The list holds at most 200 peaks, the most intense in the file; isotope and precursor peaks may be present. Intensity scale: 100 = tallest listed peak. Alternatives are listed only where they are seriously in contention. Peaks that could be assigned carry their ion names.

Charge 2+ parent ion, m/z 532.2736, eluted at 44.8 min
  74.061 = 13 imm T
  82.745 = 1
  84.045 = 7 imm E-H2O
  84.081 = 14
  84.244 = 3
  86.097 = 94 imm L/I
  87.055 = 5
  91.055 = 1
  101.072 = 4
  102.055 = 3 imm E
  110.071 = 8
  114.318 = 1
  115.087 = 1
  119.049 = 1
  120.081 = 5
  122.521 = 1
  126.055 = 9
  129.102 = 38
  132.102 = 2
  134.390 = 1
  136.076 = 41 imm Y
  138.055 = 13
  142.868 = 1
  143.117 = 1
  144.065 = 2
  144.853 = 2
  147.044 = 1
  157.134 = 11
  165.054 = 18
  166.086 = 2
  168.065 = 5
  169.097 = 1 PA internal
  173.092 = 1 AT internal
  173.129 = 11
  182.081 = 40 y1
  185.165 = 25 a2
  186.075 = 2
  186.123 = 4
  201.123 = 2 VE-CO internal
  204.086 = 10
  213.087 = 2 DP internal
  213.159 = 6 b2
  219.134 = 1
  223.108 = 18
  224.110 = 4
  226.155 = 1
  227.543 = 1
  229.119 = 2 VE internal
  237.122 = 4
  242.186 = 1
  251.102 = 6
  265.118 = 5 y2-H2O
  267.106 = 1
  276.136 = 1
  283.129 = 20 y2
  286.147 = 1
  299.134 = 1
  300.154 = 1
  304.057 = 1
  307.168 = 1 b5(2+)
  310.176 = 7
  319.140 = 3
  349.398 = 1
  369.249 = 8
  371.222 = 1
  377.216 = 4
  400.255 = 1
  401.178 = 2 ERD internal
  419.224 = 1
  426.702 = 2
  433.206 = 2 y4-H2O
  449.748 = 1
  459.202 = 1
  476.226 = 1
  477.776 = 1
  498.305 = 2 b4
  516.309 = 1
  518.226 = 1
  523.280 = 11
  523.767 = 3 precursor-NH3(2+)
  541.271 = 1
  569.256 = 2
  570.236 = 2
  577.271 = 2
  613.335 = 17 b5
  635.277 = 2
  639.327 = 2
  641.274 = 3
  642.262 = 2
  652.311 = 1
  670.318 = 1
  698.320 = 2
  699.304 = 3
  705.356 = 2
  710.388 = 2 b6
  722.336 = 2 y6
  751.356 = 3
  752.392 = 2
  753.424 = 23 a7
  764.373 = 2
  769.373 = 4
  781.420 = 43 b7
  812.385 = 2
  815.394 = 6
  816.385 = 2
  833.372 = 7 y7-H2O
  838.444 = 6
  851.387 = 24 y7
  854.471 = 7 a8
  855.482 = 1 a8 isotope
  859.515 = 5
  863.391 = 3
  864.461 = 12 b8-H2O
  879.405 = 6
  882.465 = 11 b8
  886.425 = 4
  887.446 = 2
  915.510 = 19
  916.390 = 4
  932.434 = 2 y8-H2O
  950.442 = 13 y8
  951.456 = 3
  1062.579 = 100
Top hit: LVERDPATY
Est. probability: 99%
Alternative assignments: none
Monoisotopic mass: 1062.5346 Da
Error: -1.8 ppm
Intensity explained: 49%
Cleavages seen: 8 of 8
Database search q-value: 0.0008
Protein: DnaJ homolog subfamily C member 13 (DNAJC13, O75165)
Observed mass: 1062.533 Da
Order taken from the database: none

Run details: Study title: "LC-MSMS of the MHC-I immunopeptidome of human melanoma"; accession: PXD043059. Organism(s): Homo sapiens. The sample: extract: MHC class I immunoprecipitated peptides. Measurement was carried out with no protease digestion. Instrument for these spectra: orbitrap.